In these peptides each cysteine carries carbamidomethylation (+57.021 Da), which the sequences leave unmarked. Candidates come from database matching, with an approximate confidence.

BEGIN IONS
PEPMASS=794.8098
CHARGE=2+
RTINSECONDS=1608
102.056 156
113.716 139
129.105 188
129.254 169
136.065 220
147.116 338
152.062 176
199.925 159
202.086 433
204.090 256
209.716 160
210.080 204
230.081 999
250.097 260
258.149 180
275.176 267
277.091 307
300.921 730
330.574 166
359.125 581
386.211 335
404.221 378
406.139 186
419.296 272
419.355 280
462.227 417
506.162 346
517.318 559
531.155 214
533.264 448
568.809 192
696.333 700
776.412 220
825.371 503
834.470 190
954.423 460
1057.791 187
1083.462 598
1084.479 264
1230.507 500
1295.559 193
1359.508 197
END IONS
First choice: NDEM(+15.99)EEEYEEQK (0.99)
Mods: oxidation on M4 | Formula: C63H93N15O31S | Precursor error: +10.6 ppm | Bonds covered: 10 of 11 | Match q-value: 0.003 | Protein match: Cell division protein SepF (sepF, A0A1D2LWH4) | Residues: 14-25 | Peptide ends: one end was not made by the enzyme | Residues the ladder does not order: N1-D2
Peak identities: b(2) 230.081, y(5) 696.333, y(8) 1083.462, b(3) 359.125, y(6) 825.371, y(9) 1230.507, y(7) 954.423, y(4) 533.264, a(2) 202.086, y(3) 404.221, b(4) 506.162, y(1) 147.116, y(3)-H2O 386.211, internal EM(+15.99) 277.091, y(2) 275.176, y(1)-H2O 129.105, y(2)-NH3 258.149, Imm-E 102.056

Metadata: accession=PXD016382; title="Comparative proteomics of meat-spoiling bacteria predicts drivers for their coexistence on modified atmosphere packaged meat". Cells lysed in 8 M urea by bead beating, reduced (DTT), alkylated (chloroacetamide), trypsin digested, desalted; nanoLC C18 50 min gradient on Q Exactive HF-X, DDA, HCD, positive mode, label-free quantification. Recorded for this sample: material: bacterial cells; medium: meat simulation medium; time: exponential growth phase. Proteins were subjected to digestion with trypsin. MS instrument: Q Exactive HF-X | fragmentation: HCD.